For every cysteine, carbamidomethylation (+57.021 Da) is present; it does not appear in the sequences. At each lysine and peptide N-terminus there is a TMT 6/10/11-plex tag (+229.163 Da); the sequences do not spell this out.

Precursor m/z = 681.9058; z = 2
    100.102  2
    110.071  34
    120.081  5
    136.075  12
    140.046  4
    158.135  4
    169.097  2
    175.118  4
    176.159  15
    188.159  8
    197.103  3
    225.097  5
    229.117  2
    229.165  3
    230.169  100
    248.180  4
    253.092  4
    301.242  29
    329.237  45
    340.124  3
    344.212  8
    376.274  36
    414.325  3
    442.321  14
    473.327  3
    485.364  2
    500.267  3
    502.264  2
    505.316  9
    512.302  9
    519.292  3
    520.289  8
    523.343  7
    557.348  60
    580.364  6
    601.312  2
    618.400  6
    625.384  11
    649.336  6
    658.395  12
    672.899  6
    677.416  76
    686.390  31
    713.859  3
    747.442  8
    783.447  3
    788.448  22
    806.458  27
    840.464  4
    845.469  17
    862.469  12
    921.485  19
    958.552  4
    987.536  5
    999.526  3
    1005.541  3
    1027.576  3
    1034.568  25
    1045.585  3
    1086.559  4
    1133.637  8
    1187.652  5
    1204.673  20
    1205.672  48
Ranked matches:
1) VIDEPGFK (confidence 99%)
Molecular formula: C58[13C]8H105N11[15N]2O17 | Theoretical neutral mass: 1361.7960 Da | Share of listed intensity explained: 63% | Bonds covered: 7 of 7 | Protein: Glucuronosyltransferase (NEMVEDRAFT_v1g116699, A7SFQ4) | Protein's organism: Nematostella vectensis | Order not shown by the fragments: none
Labelled peaks:
    100.102  2 (none)
    110.071  34 (none)
    120.081  5 (F immonium)
    136.075  12 (none)
    140.046  4 (none)
    158.135  4 (none)
    169.097  2 (none)
    175.118  4 (none)
    176.159  15 (none)
    188.159  8 (none)
    197.103  3 (none)
    225.097  5 (none)
    229.117  2 (ID internal)
    229.165  3 (none)
    230.169  100 (cleaved tag)
    248.180  4 (none)
    253.092  4 (none)
    301.242  29 (a1)
    329.237  45 (b1)
    340.124  3 (none)
    344.212  8 (none)
    376.274  36 (y1)
    414.325  3 (a2)
    442.321  14 (b2)
    473.327  3 (none)
    485.364  2 (none)
    500.267  3 (none)
    502.264  2 (none)
    505.316  9 (none)
    512.302  9 (none)
    519.292  3 (none)
    520.289  8 (none)
    523.343  7 (y2)
    557.348  60 (b3)
    580.364  6 (y3)
    601.312  2 (none)
    618.400  6 (none)
    625.384  11 (none)
    649.336  6 (none)
    658.395  12 (a4)
    672.899  6 (prec-H2O++)
    677.416  76 (y4)
    686.390  31 (b4)
    713.859  3 (none)
    747.442  8 (none)
    783.447  3 (b5)
    788.448  22 (y5-H2O)
    806.458  27 (y5)
    840.464  4 (b6)
    845.469  17 (none)
    862.469  12 (none)
    921.485  19 (y6)
    958.552  4 (none)
    987.536  5 (b7)
    999.526  3 (none)
    1005.541  3 (none)
    1027.576  3 (none)
    1034.568  25 (y7)
    1045.585  3 (none)
    1086.559  4 (none)
    1133.637  8 (none)
    1187.652  5 (none)
    1204.673  20 (none)
    1205.672  48 (none)

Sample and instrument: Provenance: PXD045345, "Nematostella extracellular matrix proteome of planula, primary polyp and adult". The origin of the sample is Nematostella vectensis. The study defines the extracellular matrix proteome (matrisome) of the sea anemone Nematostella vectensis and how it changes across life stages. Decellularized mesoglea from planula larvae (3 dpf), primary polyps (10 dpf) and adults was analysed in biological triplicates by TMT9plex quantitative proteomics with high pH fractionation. Conditions of this sample: material: decellularized mesoglea (extracellular matrix). Protease used: trypsin. Data acquired on Q Exactive.